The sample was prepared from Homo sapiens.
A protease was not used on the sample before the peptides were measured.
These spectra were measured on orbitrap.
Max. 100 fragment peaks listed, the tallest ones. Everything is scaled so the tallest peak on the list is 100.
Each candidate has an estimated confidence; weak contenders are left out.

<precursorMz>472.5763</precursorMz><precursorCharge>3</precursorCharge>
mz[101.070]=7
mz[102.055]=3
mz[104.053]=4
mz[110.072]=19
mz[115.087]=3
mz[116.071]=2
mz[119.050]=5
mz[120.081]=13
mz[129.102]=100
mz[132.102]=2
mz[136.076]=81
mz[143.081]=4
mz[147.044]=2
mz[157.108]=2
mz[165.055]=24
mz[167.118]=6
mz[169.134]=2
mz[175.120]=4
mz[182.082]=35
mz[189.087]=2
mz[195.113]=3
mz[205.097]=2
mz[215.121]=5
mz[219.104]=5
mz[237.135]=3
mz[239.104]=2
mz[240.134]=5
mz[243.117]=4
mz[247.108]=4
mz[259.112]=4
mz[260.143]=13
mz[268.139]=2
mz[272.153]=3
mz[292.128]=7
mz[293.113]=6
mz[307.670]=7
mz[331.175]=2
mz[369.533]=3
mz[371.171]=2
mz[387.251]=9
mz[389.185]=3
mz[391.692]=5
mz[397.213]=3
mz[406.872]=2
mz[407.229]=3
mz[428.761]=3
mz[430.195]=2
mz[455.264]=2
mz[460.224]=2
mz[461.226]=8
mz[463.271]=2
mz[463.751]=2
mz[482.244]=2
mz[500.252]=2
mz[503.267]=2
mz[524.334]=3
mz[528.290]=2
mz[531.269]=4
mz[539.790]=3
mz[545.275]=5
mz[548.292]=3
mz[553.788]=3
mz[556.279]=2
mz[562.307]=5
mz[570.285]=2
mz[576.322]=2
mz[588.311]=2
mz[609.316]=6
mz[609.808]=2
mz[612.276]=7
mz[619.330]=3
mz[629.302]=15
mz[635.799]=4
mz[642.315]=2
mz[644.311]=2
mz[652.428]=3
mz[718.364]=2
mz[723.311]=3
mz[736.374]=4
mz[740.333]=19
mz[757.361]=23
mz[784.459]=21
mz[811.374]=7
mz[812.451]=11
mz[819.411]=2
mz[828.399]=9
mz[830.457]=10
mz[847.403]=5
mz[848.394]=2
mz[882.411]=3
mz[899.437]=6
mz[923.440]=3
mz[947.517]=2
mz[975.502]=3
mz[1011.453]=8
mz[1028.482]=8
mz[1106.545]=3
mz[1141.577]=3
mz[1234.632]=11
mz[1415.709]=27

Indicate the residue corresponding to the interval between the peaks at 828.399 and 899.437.
The residue matching the gap of 71.038 is alanine (A), residue mass 71.037.

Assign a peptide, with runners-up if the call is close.
KMKEAAQRYQY
Confidence in the match: almost certain, 99%

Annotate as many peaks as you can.
101.070 [imm. Q]; 102.055 [imm. E]; 104.053 [imm. M]; 136.076 [imm. Y]; 182.082 [y1+]; 243.117 [b2-NH3+]; 260.143 [b2+]; 293.113 [y2-NH3+]; 371.171 [int MKE-H2O]; 389.185 [int MKE]; 460.224 [int MKEA]; 463.751 [b8-NH3++]; 500.252 [b4-NH3+]; 545.275 [b9-NH3++]; 553.788 [b9++]; 570.285 [y9-NH3++]; 588.311 [b5+]; 609.316 [b10-NH3++]; 612.276 [y4-NH3+]; 629.302 [y4+]; 635.799 [y10-NH3++]; 644.311 [y10++]; 740.333 [y5-NH3+]; 757.361 [y5+]; 811.374 [y6-NH3+]; 828.399 [y6+]; 882.411 [y7-NH3+]; 899.437 [y7+]; 1011.453 [y8-NH3+]; 1028.482 [y8+]; 1234.632 [b10+]; 1415.709 [prec+]
Probable second peptide in the scan: SGFKRHVI/2 at m/z 472.28, with 132.102 [y1+]; 292.128 [b3+]; 576.322 [b5+]; 652.428 [y5+]; 812.451 [b7+]